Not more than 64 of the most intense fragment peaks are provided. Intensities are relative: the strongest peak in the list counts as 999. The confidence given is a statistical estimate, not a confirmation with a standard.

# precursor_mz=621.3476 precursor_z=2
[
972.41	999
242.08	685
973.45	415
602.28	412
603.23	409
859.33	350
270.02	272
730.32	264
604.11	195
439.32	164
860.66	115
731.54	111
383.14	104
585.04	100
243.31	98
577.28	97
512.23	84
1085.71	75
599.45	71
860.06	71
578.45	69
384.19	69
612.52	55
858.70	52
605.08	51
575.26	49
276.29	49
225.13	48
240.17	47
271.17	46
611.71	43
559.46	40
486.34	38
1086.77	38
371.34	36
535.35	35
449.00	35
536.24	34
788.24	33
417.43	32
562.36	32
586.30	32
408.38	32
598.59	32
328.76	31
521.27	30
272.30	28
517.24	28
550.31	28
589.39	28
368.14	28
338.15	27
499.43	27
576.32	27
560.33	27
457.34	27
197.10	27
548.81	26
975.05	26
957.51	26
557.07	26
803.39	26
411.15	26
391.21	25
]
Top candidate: [Carbamidomethyl]-VIIEKYYTR
Confidence: 0.80
Measured neutral mass: 1240.681 Da
Explained peaks: a2 242.08 | b2 270.02 | y2 276.29 | b3 383.14 | y3 439.32 | b4 512.23 | y4 602.28 | y5 730.32 | b6 803.39 | y6 859.33 | y7 972.41 | y7 13C 973.45

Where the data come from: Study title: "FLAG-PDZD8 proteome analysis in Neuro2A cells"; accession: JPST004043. The biological source of the sample is Mus musculus. Sample details: strain: Neuro2A; material: anti-FLAG immunoprecipitate from whole cell extract; extract: anti-FLAG affinity purification, SDS-PAGE. Protein digestion was performed with trypsin. What were the spectra measured on? LTQ Orbitrap. The fragment scans are low resolution (about ±0.5 m/z).